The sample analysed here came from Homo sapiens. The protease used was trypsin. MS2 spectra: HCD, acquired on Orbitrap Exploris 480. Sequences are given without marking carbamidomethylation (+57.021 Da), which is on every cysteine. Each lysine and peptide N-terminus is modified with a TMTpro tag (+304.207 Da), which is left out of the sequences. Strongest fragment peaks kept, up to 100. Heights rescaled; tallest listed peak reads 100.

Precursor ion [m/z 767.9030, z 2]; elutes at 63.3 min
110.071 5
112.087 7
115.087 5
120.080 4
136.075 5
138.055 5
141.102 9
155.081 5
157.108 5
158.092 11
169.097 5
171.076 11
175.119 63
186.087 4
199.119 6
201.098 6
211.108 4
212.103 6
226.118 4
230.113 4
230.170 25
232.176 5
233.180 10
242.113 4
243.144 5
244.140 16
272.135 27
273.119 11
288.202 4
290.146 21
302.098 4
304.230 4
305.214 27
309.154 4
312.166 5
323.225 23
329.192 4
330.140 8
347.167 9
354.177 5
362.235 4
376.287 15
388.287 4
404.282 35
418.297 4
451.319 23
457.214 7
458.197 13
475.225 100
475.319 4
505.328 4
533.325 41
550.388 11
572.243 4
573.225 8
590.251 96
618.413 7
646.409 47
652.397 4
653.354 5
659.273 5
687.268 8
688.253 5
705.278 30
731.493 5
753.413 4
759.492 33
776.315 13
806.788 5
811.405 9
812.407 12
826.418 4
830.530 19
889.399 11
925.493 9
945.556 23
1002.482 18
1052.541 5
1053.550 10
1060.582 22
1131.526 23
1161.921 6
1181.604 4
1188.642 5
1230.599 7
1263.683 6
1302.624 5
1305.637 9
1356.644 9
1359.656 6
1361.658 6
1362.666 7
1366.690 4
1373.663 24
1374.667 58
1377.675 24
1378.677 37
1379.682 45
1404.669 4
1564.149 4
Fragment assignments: 112.087 (imm(R-NH3)); 157.108 (y1-H2O+); 158.092 (y1-NH3+); 175.119 (y1+); 186.087 (internal QG); 272.135 (y2-H2O+); 273.119 (y2-NH3+); 290.146 (y2+); 302.098 (internal AN(+0.98)D); 305.214 (tag ion); 330.140 (y3-NH3+); 347.167 (y3+); 376.287 (a1+); 404.282 (b1+); 457.214 (y4-H2O+); 458.197 (y4-NH3+); 475.225 (y4+); 505.328 (a2+); 533.325 (b2+); 572.243 (y5-H2O+); 573.225 (y5-NH3+); 590.251 (y5+); 618.413 (a3+); 646.409 (b3+); 687.268 (y6-H2O+); 688.253 (y6-NH3+); 705.278 (y6+); 731.493 (a4+); 759.492 (b4+); 776.315 (y7+); 830.530 (b5+); 889.399 (y8+); 945.556 (b6+); 1002.482 (y9+); 1060.582 (b7+); 1131.526 (y10+); 1188.642 (b8+)
Candidate: VEIIAN(+0.98)DQGN(+0.98)R
Certainty: 0.85
Other contenders: VEILAN(+0.98)DQGN(+0.98)R (prob. 0.10)
Mods: deamidation on N6 and deamidation on N10
Calculated mass: 1533.7959 Da
Precursor error: -2.9 ppm
Matched intensity: 57%
Precursor neutral mass: 1533.791 Da